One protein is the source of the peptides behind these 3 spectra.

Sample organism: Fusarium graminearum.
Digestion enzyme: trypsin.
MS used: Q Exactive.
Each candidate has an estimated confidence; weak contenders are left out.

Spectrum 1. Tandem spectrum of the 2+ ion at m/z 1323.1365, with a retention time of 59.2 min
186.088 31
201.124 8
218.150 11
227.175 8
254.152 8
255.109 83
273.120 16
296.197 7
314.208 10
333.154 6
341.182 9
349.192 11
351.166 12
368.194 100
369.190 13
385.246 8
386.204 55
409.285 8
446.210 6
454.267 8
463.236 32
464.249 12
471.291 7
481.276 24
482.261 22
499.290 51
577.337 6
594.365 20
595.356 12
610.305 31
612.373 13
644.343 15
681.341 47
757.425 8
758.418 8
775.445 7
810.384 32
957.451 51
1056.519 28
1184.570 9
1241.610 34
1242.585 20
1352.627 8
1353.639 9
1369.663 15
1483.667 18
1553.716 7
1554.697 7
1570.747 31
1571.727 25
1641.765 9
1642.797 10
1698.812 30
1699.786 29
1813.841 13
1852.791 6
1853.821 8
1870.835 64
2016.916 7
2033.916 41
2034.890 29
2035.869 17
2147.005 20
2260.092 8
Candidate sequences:
  NASIILYGDGASNQGQVFEAFNMAK: almost certain
Assignments:
  186.088 b2
  201.124 y2-NH3
  218.150 y2
  227.175 int. II
  255.109 b3-H2O
  273.120 b3
  296.197 int. SII-H2O
  314.208 int. SII
  333.154 int. AFN
  349.192 y3
  368.194 b4-H2O
  385.246 int. ASII
  386.204 b4
  446.210 y4-NH3
  463.236 y4
  471.291 a5
  481.276 b5-H2O
  482.261 b5-NH3
  499.290 b5
  594.365 b6-H2O
  595.356 b6-NH3
  610.305 y5
  612.373 b6
  681.341 y6
  757.425 b7-H2O
  758.418 b7-NH3
  775.445 b7
  810.384 y7
  957.451 y8
  1056.519 y9
  1184.570 y10
  1241.610 y11
  1352.627 y12-NH3
  1353.639 y12-NH3 M+1
  1369.663 y12
  1553.716 y14-NH3
  1570.747 y14
  1641.765 y15
  1698.812 y16
  1813.841 y17
  1853.821 y18-NH3
  1870.835 y18
  2033.916 y19
  2147.005 y20
  2260.092 y21

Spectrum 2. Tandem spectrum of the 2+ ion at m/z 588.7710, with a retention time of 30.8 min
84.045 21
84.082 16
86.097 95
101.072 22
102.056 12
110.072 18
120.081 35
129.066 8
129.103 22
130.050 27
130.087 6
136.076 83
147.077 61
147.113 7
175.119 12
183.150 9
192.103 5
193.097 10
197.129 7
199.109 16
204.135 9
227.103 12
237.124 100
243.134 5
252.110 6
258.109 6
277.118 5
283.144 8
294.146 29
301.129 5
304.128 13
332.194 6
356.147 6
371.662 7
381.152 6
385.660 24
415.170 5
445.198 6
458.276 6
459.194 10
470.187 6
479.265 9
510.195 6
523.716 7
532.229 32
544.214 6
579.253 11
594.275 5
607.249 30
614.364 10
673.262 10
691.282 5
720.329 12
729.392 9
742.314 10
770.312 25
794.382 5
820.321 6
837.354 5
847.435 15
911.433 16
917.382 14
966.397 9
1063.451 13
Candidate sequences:
  IPEENHYFQ: almost certain
Assignments:
  84.045 immonium E-H2O
  86.097 immonium L/I
  101.072 immonium Q
  102.056 immonium E
  110.072 immonium H
  120.081 immonium F
  129.066 y1-H2O
  130.050 y1-NH3
  136.076 immonium Y
  147.077 y1
  183.150 a2
  199.109 int. PE-CO
  227.103 int. PE
  252.110 int. NH
  277.118 y2-NH3
  294.146 y2
  301.129 int. HY
  356.147 int. PEE
  381.152 int. ENH
  470.187 int. PEEN
  510.195 int. EENH
  523.716 y8-NH3 2+
  532.229 y8 2+
  544.214 int. ENHY
  594.275 y4
  607.249 int. PEENH
  691.282 y5-NH3
  720.329 b6
  770.312 int. PEENHY
  820.321 y6-NH3
  837.354 y6
  966.397 y7
  1063.451 y8

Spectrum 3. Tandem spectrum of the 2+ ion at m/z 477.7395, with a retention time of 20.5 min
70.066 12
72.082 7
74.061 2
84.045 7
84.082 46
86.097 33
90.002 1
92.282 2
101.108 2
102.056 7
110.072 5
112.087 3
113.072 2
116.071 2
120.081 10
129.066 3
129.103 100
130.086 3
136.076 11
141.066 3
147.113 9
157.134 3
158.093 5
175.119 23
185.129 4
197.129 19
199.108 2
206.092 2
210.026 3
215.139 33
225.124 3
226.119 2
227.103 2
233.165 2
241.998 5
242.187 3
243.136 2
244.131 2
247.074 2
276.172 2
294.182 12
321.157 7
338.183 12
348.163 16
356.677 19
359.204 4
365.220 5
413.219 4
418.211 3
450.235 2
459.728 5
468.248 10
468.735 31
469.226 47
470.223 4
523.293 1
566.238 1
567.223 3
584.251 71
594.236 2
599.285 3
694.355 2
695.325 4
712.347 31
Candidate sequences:
  ELKDMYR: almost certain
Assignments:
  84.045 immonium E-H2O
  84.082 immonium K-NH3
  86.097 immonium L/I
  101.108 immonium K
  102.056 a1
  112.087 immonium R-NH3
  136.076 immonium Y
  158.093 y1-NH3
  175.119 y1
  215.139 a2
  225.124 b2-H2O
  242.187 int. LK
  243.136 b2
  244.131 int. KD
  247.074 int. DM
  321.157 y2-NH3
  338.183 y2
  348.163 y5-NH3 2+
  356.677 y5 2+
  413.219 y6 2+
  468.248 b4-H2O
  468.735 p-H2O 2+
  469.226 y3
  566.238 y4-H2O
  567.223 y4-NH3
  584.251 y4
  599.285 b5-H2O
  695.325 y5-NH3
  712.347 y5

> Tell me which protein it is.
Pyruvate dehydrogenase E1 component subunit alpha (FUG_LOCUS407464, A0A2H3HTB8, Gibberella zeae).

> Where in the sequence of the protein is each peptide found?
ELKDMYR (77-83), NASIILYGDGASNQGQVFEAFNMAK (205-229), IPEENHYFQ (401-409).

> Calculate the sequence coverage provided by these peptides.
The protein has 409 residues and they cover 41 of them (10%).